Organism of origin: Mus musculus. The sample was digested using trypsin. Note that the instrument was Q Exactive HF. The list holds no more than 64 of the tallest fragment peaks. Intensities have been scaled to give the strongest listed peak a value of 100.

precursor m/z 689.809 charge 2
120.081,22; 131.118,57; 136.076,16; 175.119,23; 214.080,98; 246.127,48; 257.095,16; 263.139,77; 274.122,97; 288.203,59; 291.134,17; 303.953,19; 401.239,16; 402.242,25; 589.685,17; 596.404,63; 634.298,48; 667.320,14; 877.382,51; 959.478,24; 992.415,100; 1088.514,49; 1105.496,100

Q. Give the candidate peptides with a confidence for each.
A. LC(cam)LDNEC(cam)ADLR (99%)

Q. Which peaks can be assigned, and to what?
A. 175.119 y1; 288.203 y2; 634.298 y5; 877.382 y7; 992.415 y8; 1105.496 y9; 274.122 b2; 246.127 a2

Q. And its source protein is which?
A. Microtubule cross-linking factor 2 (Mtcl2, E1U8D0), residues 679 to 689.

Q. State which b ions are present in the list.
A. b2.

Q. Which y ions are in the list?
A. y1, y2, y5, y7, y8 and y9.